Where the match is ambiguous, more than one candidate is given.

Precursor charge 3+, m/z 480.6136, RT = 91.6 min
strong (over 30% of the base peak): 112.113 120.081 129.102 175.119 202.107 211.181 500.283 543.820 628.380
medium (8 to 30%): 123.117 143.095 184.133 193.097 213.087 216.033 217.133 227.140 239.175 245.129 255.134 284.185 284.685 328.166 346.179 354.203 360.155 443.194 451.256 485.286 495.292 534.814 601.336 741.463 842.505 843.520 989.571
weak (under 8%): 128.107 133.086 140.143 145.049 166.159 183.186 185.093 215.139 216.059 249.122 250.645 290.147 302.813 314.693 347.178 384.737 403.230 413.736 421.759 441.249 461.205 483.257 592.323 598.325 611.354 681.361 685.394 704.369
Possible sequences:
* (+26)-VLDPFTIKPLDR [strong, 85%]
Mods: an acetaldehyde adduct on the N-terminus; Bond coverage: 10 of 11; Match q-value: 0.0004; Species: Mus musculus; Observed mass: 1438.819 Da
Peak assignments: imm F at 120.081, y(1) at 175.119, internal-DP-CO at 185.093, a(2) at 211.181, internal-DP at 213.087, internal-TI at 215.139, internal-PF-CO at 217.133, b(2) at 239.175, internal-PF at 245.129, internal-FT at 249.122, y(4)^2 at 250.645, y(2) at 290.147, y(5)^2 at 314.693, internal-PFT-H2O at 328.166, internal-PFT at 346.179, b(3) at 354.203, internal-DPF at 360.155, y(3) at 403.230, y(7)^2 at 421.759, b(4) at 451.256, internal-DPFT at 461.205, y(4)-NH3 at 483.257, y(8)^2 at 495.292, y(4) at 500.283, y(9)-H2O^2 at 534.814, y(9)^2 at 543.820, y(10)-H2O^2 at 592.323, b(5) at 598.325, y(10)^2 at 601.336, y(5)-NH3 at 611.354, y(5) at 628.380, b(6)-H2O at 681.361, y(6) at 741.463, y(7) at 842.505, y(8) at 989.571

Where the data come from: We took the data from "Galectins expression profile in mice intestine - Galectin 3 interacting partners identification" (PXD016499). Sample: Mus musculus. Experimental condition: strain: C57BL/6; material: jejunum enterocytes. Digest: trypsin. Spectra were acquired by HCD fragmentation.